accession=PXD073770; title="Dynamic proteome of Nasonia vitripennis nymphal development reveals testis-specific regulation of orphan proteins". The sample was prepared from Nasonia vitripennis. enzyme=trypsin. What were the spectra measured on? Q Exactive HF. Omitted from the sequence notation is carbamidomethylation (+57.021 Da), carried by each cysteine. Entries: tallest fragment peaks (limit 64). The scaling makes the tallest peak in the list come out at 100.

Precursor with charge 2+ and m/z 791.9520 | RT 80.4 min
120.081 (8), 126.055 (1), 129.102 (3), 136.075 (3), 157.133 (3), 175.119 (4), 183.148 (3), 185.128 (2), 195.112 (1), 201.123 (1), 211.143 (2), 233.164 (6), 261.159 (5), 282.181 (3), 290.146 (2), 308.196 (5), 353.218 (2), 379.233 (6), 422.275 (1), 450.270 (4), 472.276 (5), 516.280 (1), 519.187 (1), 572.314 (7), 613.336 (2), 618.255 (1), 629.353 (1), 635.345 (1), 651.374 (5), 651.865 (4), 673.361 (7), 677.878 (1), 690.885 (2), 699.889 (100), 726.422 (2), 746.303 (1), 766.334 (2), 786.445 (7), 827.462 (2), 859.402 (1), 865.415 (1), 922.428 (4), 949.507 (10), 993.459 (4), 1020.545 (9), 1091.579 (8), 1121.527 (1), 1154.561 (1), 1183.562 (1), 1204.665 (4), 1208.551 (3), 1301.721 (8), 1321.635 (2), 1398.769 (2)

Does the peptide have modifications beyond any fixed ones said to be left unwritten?
No, there is none to report.

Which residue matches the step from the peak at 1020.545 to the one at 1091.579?
The spacing comes out at 71.034. That corresponds to alanine (A), residue mass 71.037.

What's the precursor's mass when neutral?
Computed: 1581.889 Da. Method: (m/z − 1.00728) × 2.

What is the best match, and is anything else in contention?
1. AIPPLAAYLTPQATR (very strong, 99%)

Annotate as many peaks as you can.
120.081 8 ?
126.055 1 ?
129.102 3 ?
136.075 3 immonium Y
157.133 3 a2
175.119 4 y1
183.148 3 int(IP-CO)
185.128 2 b2
195.112 1 int(PP)
201.123 1 ?
211.143 2 int(IP)
233.164 6 ?
261.159 5 ?
282.181 3 b3
290.146 2 ?
308.196 5 int(IPP)
353.218 2 int(PLAA)
379.233 6 b4
422.275 1 ?
450.270 4 int(PPLAA)
472.276 5 ?
516.280 1 int(PLAAY)
519.187 1 ?
572.314 7 y5
613.336 2 int(PPLAAY)
618.255 1 ?
629.353 1 ?
635.345 1 ?
651.374 5 ?
651.865 4 ?
673.361 7 y6
677.878 1 ?
690.885 2 y13-H2O 2+
699.889 100 y13 2+
726.422 2 ?
746.303 1 ?
766.334 2 ?
786.445 7 y7
827.462 2 ?
859.402 1 ?
865.415 1 ?
922.428 4 ?
949.507 10 y8
993.459 4 ?
1020.545 9 y9
1091.579 8 y10
1121.527 1 ?
1154.561 1 ?
1183.562 1 ?
1204.665 4 y11
1208.551 3 ?
1301.721 8 y12
1321.635 2 ?
1398.769 2 y13